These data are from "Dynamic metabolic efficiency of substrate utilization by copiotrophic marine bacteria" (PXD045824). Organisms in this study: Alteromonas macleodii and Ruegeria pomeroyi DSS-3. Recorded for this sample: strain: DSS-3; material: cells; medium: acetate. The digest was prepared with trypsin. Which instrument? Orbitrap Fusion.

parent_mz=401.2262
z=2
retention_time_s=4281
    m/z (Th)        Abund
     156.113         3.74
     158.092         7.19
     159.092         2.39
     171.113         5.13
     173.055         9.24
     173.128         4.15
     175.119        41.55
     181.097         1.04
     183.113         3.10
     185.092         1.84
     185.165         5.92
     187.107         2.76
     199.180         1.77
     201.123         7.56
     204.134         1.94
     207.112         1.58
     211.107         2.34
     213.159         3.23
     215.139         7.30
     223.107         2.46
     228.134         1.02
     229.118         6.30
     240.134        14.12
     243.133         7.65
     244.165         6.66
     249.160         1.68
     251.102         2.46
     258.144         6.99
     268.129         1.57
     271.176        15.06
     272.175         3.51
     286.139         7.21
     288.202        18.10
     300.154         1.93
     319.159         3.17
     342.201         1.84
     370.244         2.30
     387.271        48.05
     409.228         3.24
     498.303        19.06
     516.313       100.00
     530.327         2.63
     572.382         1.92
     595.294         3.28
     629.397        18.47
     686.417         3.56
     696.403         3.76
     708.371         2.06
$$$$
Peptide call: DGLEVLR (0.99)
Theoretical neutral mass: 800.4392 Da
Bonds covered: 6 of 6
Taxon: Ruegeria pomeroyi
Annotation: 158.092 [y1-NH3+]; 171.113 [int GL]; 173.055 [b2+]; 175.119 [y1+]; 185.165 [int VL-CO]; 201.123 [int EV-CO]; 211.107 [int EV-H2O]; 213.159 [int VL]; 215.139 [int LE-CO]; 229.118 [int EV]; 243.133 [int LE]; 258.144 [a3+]; 268.129 [b3-H2O+]; 271.176 [y2-NH3+]; 286.139 [b3+]; 288.202 [y2+]; 300.154 [int GLE]; 342.201 [int LEV]; 370.244 [y3-NH3+]; 387.271 [y3+]; 498.303 [y4-H2O+]; 516.313 [y4+]; 629.397 [y5+]; 686.417 [y6+]